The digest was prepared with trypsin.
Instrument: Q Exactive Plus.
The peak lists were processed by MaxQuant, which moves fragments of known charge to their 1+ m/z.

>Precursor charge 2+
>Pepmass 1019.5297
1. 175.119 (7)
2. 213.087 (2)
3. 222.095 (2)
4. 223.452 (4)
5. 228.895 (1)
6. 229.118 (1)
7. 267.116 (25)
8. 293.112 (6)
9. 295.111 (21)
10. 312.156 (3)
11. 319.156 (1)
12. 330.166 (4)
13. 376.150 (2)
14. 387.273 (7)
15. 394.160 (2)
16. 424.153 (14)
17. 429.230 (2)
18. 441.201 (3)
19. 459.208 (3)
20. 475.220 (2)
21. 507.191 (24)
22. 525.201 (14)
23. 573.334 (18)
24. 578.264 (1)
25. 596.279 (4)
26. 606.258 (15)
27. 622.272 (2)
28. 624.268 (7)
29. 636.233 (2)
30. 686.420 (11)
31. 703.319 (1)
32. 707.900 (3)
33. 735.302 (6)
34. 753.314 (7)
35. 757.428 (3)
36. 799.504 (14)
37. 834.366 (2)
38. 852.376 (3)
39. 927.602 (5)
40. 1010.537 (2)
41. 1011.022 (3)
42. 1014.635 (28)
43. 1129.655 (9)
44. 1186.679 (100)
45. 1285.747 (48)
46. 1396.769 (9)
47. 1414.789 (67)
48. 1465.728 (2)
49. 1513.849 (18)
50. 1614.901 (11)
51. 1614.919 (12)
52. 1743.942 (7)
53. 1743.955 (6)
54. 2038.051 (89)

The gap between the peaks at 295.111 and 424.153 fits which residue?
Measured gap 129.042 versus residue mass 129.043: a match to glutamate (E).

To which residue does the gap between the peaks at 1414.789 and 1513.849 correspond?
The distance between the peaks is 99.060, which fits the residue mass of valine (V), 99.068.

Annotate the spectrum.
175.119 = y1; 387.273 = y3; 573.334 = y5; 686.420 = y6; 799.504 = y7; 927.602 = y8; 1014.635 = y9; 1129.655 = y10; 1186.679 = y11; 1285.747 = y12; 1414.789 = y13; 707.900 = y13^2+; 1513.849 = y14; 757.428 = y14^2+; 1614.901 = y15; 1743.942 = y16; 295.111 = b2; 424.153 = b3; 525.201 = b4; 624.268 = b5; 753.314 = b6; 852.376 = b7; 1465.728 = b13; 1396.769 = y13-18; 507.191 = b4-18; 606.258 = b5-18; 735.302 = b6-18; 834.366 = b7-18; 267.116 = a2; 596.279 = a5; 1010.537 = precursor-18^2+; 1011.022 = precursor-17^2+; 2038.051 = precursor; 229.118 = internal VE; 293.112 = internal YE; 312.156 = internal ETV-18; 330.166 = internal ETV; 376.150 = internal YET-18; 394.160 = internal YET; 459.208 = internal ETVE

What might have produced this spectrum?
#1 MYETVEVGDSKLIGEVIR (99%)

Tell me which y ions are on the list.
y1, y3, y5, y6, y7, y8, y9, y10, y11, y12, y13, y14, y15 and y16.

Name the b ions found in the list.
b2, b3, b4, b5, b6, b7 and b13.

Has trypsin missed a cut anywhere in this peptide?
Yes: after K11 (1 in all).